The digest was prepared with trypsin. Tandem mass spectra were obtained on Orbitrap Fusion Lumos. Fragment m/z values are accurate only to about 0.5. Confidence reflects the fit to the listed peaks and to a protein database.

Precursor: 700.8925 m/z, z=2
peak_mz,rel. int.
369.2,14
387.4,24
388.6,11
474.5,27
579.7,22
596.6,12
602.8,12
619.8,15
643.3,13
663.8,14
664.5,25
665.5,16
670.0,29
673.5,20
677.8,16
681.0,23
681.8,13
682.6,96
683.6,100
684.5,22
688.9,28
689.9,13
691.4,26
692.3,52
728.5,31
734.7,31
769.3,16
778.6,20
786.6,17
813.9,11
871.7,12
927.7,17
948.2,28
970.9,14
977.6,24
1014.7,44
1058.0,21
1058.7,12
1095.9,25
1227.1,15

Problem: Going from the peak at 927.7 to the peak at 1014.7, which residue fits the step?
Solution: It works out to 87.0, which fits serine (S) (residue mass 87.0).

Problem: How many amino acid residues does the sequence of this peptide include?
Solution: 13 amino acid residues.

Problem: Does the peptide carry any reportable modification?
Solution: Yes. Mods: acetylation on the N-terminus.

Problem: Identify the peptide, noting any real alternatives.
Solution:
* [Acetyl]-SDVSALLQASVLR [secure]

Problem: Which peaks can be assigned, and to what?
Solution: 387.4 [y3]; 474.5 [y4]; 673.5 [y6]; 786.6 [y7]; 728.5 [b7]; 927.7 [b9]; 1014.7 [b10]; 692.3 [p-H2O++]

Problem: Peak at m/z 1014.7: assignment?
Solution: Assignment for m/z 1014.7: b10, i.e. the first 10 residues (SDVSALLQAS), charge 1+.